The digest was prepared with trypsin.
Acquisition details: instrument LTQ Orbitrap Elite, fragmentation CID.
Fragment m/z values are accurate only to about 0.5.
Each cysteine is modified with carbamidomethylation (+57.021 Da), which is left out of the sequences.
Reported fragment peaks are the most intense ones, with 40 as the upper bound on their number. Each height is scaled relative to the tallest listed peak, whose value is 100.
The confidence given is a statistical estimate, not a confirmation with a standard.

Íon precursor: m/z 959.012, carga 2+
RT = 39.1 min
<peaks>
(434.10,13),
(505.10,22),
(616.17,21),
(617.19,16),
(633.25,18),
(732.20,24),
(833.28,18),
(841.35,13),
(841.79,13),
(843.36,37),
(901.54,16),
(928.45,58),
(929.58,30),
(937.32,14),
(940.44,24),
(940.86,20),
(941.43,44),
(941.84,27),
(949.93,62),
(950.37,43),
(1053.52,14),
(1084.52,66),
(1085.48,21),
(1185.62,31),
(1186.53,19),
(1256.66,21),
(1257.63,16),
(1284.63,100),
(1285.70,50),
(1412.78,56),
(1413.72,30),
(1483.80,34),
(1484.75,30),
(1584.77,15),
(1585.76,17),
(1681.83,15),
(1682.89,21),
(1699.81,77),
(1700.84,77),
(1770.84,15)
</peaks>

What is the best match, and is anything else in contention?
RPIYAGNAIQTVQATDAK
Match confidence: 0.99
Could also be: none

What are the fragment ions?
y4 = 434.10; y5 = 505.10; y6-NH3 = 616.17; y6 = 633.25; y7 = 732.20; y8 = 833.28; b8 = 843.36; precursor-H2O(2+) = 949.93; b10 = 1084.52; b10+i = 1085.48; b11 = 1185.62; b11+i = 1186.53; a12 = 1256.66; b12 = 1284.63; b12+i = 1285.70; b13 = 1412.78; b13+i = 1413.72; b14 = 1483.80; b14+i = 1484.75; b15 = 1584.77; b15+i = 1585.76; b16-H2O = 1681.83; b16 = 1699.81; b16+i = 1700.84; b17 = 1770.84

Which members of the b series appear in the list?
b8, b10, b11, b12, b13, b14, b15, b16 and b17.

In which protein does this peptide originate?
Electron transfer flavoprotein subunit alpha (A4U53_17430, A0A179BVX0, Rhizobium leguminosarum), residues 128 to 145 (shared; other genes: 11).

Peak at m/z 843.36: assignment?
For m/z 843.36, the assignment is b8: the first 8 residues (RPIYAGNA), charge 1+.